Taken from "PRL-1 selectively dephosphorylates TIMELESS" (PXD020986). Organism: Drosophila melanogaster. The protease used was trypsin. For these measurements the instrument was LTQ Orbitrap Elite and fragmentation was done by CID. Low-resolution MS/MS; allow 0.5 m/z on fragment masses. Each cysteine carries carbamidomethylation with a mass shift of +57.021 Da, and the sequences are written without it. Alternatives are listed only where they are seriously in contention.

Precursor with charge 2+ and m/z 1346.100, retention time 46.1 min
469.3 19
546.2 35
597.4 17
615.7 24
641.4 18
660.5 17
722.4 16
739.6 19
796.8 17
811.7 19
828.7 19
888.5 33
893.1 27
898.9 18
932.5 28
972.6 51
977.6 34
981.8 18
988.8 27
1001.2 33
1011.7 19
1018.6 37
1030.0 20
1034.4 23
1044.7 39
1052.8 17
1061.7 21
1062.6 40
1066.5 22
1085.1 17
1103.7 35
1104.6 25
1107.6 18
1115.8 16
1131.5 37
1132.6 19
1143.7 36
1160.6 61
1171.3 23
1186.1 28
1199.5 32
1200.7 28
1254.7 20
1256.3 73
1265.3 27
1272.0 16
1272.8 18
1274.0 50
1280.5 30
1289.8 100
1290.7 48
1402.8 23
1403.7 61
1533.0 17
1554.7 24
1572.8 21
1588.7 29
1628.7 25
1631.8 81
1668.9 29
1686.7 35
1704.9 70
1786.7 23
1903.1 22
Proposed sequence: GGNANEDHHEVELWDNTIAQNAEK - 0.90
PTMs: none
Monoisotopic mass: 2690.1957 Da
Backbone bonds with an ion: 7 of 23
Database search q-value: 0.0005
Protein match: Protein lingerer (lig, Q86S05)
Location: 281-304
Measured neutral mass: 2690.185 Da
Identified fragments:
ion	m/z
y6	660.5
y9	988.8
y10	1103.7
y11	1289.8
b9	932.5
b10	1061.7
b11	1160.6
b14	1588.7
b7-NH3	641.4
y11-NH3 or b12-NH3	1272.8
y12 or b13	1402.8
y10 iso1	1104.6
y11 iso1	1290.7